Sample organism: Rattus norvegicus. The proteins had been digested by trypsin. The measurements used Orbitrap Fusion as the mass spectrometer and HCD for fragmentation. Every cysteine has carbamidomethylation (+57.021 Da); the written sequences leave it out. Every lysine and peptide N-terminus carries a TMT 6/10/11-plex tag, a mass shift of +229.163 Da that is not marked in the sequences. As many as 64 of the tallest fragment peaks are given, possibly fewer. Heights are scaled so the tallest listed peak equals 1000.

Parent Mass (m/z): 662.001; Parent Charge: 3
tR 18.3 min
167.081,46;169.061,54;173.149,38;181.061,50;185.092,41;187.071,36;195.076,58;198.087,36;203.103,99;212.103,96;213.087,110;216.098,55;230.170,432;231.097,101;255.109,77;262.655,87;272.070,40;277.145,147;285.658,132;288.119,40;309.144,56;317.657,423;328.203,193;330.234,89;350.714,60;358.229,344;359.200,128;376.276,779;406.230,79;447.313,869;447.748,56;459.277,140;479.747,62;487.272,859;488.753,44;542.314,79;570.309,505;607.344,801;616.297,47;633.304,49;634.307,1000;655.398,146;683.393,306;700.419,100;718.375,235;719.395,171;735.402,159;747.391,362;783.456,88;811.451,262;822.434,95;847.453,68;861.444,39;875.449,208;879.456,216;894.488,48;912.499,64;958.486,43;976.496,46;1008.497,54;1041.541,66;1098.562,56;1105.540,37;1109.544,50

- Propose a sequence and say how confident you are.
  QEM(ox)LQTEGSQCAK
Est. probability: 99%

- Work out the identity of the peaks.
  - b3, 634.307
- y2, 447.313
- b2, 487.272
- y3, 607.344
- y1, 376.276
- b3-CH4SO, 570.309
- tag ion, 230.170
- b4, 747.391
- b1, 358.229
- b4-CH4SO, 683.393
- b5-CH4SO, 811.451
- y4-NH3, 718.375
- y6, 879.456
- b5, 875.449
- a4, 719.395
- y4, 735.402
- a2, 459.277
- internal TE-H2O, 213.087
- internal TE, 231.097
- internal TE-CO, 203.103
- y5, 822.434
- a1, 330.234
- a5, 847.453
- b7-CH4SO, 1041.541
- b6-CH4SO, 912.499
- b8-CH4SO, 1098.562
- internal SQ, 216.098
- y7, 1008.497
- internal EG-H2O, 169.061
- y8, 1109.544
- b3-H2O, 616.297
- b6, 976.496
- b6-H2O, 958.486
- internal TEG, 288.119
- y6-H2O, 861.444
- b7, 1105.540
- internal EG, 187.071
- internal SQ-H2O, 198.087

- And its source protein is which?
  V-type proton ATPase subunit H (Atp6v1h, A0A8I5ZWI2), residues 63 to 75.

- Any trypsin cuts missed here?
  Zero missed sites.

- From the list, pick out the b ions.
  b1, b2, b3, b4, b5, b6 and b7.